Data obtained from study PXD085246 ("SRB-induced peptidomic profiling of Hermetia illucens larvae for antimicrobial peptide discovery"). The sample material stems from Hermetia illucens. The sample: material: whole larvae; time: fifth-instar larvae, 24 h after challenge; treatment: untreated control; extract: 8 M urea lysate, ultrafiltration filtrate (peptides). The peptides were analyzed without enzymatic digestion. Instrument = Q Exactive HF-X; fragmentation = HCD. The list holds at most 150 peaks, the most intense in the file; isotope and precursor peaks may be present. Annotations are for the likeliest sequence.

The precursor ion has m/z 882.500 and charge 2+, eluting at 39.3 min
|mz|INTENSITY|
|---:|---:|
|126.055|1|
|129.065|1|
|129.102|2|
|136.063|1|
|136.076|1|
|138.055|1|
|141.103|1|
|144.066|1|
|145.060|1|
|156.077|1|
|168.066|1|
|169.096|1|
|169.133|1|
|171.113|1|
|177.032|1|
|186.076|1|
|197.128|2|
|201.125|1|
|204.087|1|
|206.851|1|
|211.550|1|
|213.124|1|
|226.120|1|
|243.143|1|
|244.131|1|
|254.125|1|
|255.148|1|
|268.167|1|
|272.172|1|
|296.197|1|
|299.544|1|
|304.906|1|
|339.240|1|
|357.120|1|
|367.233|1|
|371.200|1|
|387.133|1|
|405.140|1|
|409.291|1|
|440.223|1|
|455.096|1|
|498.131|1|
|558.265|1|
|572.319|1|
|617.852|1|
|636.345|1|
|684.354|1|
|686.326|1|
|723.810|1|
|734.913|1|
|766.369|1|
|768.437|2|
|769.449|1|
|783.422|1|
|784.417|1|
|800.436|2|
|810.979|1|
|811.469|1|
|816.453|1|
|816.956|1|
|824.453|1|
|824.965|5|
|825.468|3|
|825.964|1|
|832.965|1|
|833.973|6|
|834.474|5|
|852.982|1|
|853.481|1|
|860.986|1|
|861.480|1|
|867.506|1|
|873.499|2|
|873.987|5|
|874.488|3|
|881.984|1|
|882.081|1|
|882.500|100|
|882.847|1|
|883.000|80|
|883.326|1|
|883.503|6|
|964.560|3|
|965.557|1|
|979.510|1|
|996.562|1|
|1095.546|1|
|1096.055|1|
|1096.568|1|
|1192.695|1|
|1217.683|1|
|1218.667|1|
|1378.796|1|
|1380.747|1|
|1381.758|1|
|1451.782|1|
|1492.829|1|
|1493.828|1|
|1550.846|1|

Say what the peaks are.
- y(2) +RP, 272.17
- y(5) +SVN, 572.32
- y(7) +PV, 768.44
- y(8) +V, 867.51
- y(9) +P, 964.56
- y(11)^2 +NR, 617.85
- y(13)^2 +AY, 734.91
- y(15)^2 +PV, 832.97
- b(2) +VP, 197.13
- b(3) +V, 296.20
- b(4) +A, 367.23
- b(7) +YNR, 800.44
- b(9) +PV, 996.56
- b(11) +PV, 1192.70
- b(13) +SV, 1378.80
- b(14) +N, 1492.83
- b(15)^2 +R, 824.97
- y(2)-17, 255.15
- y(11)-17, 1217.68
- y(12)-17, 1380.75
- y(13)-17, 1451.78
- y(14)-17, 1550.85
- y(15)-17^2, 824.45
- b(7)-17, 783.42
- b(15)-17^2, 816.45
- a(2), 169.13
- a(4), 339.24
- precursor-18^2, 873.50
- precursor-17^2, 873.99
- precursor^2, 882.50
- internal VA, 171.11
- internal PVA, 268.17
- Imm-Y, 136.08
- b(15)-17^2 iso1, 816.96
- b(15)^2 iso1, 825.47
- b(15)^2 iso2, 825.96
- precursor-17^2 iso1, 874.49
- precursor^2 iso1, 883.00
- precursor^2 iso2, 883.50
- y(9) iso1, 965.56
- y(12)-17 iso1, 1381.76
- b(14) iso1, 1493.83

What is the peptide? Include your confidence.
VPVAYNRPVPVSVNRP, very high

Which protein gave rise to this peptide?
Uncharacterized protein (HERILL_LOCUS8684, A0A7R8URU7), residues 375 to 390.